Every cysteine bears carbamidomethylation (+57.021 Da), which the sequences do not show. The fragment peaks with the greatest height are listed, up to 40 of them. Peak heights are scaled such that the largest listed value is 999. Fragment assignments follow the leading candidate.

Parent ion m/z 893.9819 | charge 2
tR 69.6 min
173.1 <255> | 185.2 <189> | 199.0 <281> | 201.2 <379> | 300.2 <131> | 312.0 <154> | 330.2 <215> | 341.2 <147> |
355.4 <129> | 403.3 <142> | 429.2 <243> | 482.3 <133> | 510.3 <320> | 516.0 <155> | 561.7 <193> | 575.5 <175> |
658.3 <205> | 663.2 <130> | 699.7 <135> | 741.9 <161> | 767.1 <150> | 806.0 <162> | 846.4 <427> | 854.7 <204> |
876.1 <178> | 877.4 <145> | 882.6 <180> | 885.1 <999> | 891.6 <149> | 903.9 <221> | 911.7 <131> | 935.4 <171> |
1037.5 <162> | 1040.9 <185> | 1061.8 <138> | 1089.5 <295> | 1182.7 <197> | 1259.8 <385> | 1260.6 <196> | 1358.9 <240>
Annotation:
403.3 y_3 +VER
846.4 y_8
1089.5 y_10 +NE
1259.8 y_12 +GL
1358.9 y_13 +V
201.2 b_2 +TV
330.2 b_3 +E
429.2 b_4 +V
312.0 b_3-H2O
510.3 b_5-H2O
173.1 a_2
885.1 parent-H2O 2+
1260.6 y_12 isotope
Peptide: TVEVVGLNEASATLVER
Certainty: confident
PTMs: none; Theoretical neutral mass: 1785.9472 Da; Mass error: +1.1 ppm; Intensity explained: 48%; Bonds covered: 7 of 16; Measured neutral mass: 1785.949 Da; Order not shown by the fragments: T1-V2, G6-L7, N8-E9, A10-L14, V15-R17

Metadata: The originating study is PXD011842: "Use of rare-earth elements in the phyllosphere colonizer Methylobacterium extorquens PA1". The sample originates from Methylorubrum extorquens PA1. Proteins were digested with trypsin. MS instrument: Orbitrap Fusion | fragmentation: HCD. The fragment scans are low resolution (about ±0.5 m/z).